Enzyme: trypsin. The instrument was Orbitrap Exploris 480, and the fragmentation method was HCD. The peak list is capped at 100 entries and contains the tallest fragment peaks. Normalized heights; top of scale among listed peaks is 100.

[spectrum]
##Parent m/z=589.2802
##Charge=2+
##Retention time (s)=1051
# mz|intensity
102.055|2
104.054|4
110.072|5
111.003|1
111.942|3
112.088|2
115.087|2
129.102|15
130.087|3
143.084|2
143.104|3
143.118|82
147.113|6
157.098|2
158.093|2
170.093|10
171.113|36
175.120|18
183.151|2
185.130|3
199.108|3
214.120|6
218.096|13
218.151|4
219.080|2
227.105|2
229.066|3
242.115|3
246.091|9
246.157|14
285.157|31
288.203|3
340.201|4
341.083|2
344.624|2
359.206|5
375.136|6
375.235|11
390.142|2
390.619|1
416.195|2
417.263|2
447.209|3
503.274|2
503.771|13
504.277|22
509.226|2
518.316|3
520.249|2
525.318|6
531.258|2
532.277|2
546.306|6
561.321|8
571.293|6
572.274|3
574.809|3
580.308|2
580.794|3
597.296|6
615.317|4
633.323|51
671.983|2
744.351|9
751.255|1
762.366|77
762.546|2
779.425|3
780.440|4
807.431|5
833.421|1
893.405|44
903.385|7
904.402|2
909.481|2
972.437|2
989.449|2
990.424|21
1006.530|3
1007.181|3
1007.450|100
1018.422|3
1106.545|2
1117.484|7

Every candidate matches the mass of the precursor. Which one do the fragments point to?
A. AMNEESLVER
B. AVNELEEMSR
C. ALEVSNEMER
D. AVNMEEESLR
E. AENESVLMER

D - AVNMEEESLR. How many b and y ions match? 1 for A, 6 for B, 2 for C, 12 for D and 1 for E.

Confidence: 99%
Fragment annotation:
E immonium 102.055
M immonium 104.054
R-NH3 immonium 112.088
a2 143.118
y1-NH3 158.093
b2 171.113
y1 175.120
int(VN) 214.120
int(NM-CO) 218.096
int(NM) 246.091
b3 285.157
y2 288.203
int(NME) 375.136
y3 375.235
b4 416.195
y7^2+ 447.209
y4 504.277
y5-H2O 615.317
y5 633.323
y6-H2O 744.351
y6 762.366
y7 893.405
y8-NH3 990.424
y8 1007.450